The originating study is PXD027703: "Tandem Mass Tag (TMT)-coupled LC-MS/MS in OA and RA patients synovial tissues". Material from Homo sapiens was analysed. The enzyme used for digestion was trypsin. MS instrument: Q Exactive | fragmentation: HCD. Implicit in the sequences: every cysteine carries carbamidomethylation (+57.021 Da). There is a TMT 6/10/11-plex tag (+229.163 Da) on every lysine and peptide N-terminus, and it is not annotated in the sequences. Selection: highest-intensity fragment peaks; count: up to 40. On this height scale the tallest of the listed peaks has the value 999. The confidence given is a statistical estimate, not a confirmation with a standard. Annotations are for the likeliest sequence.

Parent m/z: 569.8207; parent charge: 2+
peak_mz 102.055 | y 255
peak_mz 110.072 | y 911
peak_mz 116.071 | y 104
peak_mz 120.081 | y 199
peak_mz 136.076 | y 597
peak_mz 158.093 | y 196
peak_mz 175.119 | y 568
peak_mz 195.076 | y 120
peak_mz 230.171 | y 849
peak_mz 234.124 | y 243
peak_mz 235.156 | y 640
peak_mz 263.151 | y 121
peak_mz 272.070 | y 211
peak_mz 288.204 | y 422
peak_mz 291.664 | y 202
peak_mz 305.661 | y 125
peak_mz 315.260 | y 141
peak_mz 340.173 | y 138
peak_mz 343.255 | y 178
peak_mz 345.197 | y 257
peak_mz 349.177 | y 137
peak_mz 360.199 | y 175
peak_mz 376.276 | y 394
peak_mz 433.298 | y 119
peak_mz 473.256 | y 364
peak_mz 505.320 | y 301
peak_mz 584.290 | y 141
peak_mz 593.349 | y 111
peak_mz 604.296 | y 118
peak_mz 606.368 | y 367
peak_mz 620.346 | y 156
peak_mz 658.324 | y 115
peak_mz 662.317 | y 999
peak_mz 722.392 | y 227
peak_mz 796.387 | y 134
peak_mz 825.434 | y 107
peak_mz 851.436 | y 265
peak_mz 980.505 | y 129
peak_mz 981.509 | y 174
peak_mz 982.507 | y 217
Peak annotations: y1 (175.12) | y2 (288.20) | y6 (796.39) | b1 (343.26) | b3 (593.35) | b4 (722.39) | b5 (851.44) | y1-NH3 (158.09) | a1 (315.26) | imm. E (102.06) | imm. Y (136.08) | tag ion (230.17)
Best match: IYSEELR
Confidence: near certain
Mods: only the fixed ones; Formula: C48[13C]4H84N11[15N]O16; Theoretical neutral mass: 1137.6233 Da; Share of listed intensity explained: 35%; Protein match: Prelamin-A/C (LMNA, P02545); Location: 210-216; Protein's organism: Homo sapiens; Cleavage: one end was not made by the enzyme